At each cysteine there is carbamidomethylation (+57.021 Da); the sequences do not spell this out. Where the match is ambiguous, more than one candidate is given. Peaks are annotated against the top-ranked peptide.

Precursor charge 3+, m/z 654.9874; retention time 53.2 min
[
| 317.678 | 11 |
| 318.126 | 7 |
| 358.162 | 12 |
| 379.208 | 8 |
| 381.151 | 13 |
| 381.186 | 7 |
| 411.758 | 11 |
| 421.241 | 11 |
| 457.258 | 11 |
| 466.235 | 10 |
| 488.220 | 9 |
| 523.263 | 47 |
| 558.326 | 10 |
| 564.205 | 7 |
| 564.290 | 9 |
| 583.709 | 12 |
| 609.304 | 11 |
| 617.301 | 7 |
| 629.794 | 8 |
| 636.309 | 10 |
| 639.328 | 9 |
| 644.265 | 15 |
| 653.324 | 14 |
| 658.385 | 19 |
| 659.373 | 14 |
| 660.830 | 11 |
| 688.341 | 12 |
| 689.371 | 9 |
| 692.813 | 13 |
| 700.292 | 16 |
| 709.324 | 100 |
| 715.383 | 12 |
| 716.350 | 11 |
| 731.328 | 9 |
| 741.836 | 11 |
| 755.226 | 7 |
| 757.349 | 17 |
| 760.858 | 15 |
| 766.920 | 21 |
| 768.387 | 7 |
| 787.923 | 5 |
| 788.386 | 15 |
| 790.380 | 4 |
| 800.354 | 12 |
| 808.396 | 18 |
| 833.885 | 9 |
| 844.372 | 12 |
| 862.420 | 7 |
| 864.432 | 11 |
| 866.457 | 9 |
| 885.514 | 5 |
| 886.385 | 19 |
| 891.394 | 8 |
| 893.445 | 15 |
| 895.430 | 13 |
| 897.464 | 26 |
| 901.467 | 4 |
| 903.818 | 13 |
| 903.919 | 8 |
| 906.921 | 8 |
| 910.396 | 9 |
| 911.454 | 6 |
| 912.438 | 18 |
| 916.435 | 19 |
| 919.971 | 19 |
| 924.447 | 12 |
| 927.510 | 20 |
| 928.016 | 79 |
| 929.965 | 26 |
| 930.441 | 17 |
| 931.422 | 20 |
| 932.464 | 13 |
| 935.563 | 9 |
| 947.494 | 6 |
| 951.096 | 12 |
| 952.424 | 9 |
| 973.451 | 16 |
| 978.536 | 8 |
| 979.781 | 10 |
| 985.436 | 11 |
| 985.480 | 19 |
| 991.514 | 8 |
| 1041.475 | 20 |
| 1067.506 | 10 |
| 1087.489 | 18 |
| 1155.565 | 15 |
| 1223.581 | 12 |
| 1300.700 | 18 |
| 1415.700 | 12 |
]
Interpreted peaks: y3+ at 379.208; y4+ at 466.235; y5+ at 523.263; y7+ at 709.324; y8-H2O+ at 790.380; b7+ at 800.354; y8+ at 808.396; b8-H2O+ at 895.430; y16++ at 903.919; b10+ at 1155.565
Interpretation: GVEDYHVIELVGEGSFGR
Est. probability: 90%
Mods: none
Monoisotopic mass: 1961.9483 Da
Precursor mass error: -4.0 ppm
Cleavages seen: 7 of 17
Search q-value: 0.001
Precursor neutral mass: 1961.940 Da
Residues whose order the peaks leave open: G1-V2, E3-V7, I8-L10, G12-E13, F16-R18

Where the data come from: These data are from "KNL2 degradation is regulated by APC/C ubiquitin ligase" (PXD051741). Source organism: Arabidopsis thaliana. Experimental condition: extract: IgG bead affinity purification, in-gel tryptic digest. Peptides were generated by digestion with trypsin. The mass spectrometer used for acquisition was maXis.